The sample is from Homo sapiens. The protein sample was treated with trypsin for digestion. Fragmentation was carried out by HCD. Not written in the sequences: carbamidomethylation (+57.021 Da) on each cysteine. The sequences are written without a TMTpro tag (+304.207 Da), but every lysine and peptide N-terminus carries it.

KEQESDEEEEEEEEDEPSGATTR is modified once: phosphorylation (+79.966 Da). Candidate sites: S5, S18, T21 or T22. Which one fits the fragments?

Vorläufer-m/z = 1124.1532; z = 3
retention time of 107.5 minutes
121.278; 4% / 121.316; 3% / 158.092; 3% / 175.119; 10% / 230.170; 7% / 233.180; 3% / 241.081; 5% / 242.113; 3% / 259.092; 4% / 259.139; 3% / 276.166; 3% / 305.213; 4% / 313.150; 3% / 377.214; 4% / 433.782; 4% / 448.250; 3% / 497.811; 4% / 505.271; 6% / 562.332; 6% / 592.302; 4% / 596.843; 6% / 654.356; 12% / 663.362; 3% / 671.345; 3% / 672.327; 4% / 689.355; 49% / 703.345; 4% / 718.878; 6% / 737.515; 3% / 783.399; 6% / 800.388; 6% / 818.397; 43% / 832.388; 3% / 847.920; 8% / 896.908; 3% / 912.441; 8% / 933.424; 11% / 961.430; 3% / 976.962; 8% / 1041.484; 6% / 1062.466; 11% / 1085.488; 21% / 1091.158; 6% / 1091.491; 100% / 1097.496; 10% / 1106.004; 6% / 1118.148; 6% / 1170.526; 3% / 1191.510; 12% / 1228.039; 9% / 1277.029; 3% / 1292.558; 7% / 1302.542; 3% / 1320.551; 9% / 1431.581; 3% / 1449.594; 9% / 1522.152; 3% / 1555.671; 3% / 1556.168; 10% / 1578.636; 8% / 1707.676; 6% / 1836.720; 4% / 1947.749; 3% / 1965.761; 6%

y7 at 689.355, y8 at 818.397 and y11 at 1191.510 can be explained by S5 but not by S18. Putting the modification on S5 matches y7 at 689.355, y8 at 818.397 and y11 at 1191.510; putting it on T21 does not. The assignment to S5 agrees with y7 at 689.355, y8 at 818.397 and y11 at 1191.510, while the assignment to T22 does not. With the modification at S5, the peptide reads KEQES(+79.97)DEEEEEEEEDEPSGATTR.

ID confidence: very high, 99%
Interpreted peaks: y1-NH3 (158.09), y1 (175.12), internal EE-H2O (241.08), internal PSG (242.11), internal EE (259.09), y2-NH3 (259.14), y2 (276.17), cleaved tag (305.21), internal PSGA (313.15), y3 (377.21), b2 2+ (433.78), y4 (448.25), b3 2+ (497.81), y5 (505.27), b4 2+ (562.33), y6 (592.30), b5-H3PO4 2+ (596.84), b6-H3PO4 2+ (654.36), y7-H2O (671.35), y7-NH3 (672.33), y7 (689.36), b6 2+ (703.35), b7-H3PO4 2+ (718.88), b1 (737.52), b8-H3PO4 2+ (783.40), y8-H2O (800.39), y8 (818.40), b8 2+ (832.39), b9-H3PO4 2+ (847.92), b9 2+ (896.91), b10-H3PO4 2+ (912.44), y9 (933.42), b10 2+ (961.43), b11-H3PO4 2+ (976.96), b12-H3PO4 2+ (1041.48), y10 (1062.47), precursor-H3PO4 3+ (1091.49), b13-H3PO4 2+ (1106.00), precursor-H2O 3+ (1118.15), b14-H3PO4 2+ (1170.53), y11 (1191.51), b15-H3PO4 2+ (1228.04), b15 2+ (1277.03), b16-H3PO4 2+ (1292.56), y12-H2O (1302.54), y12 (1320.55), y13-H2O (1431.58), y13 (1449.59), y14 (1578.64), y15 (1707.68), y16 (1836.72), y17-H2O (1947.75), y17 (1965.76)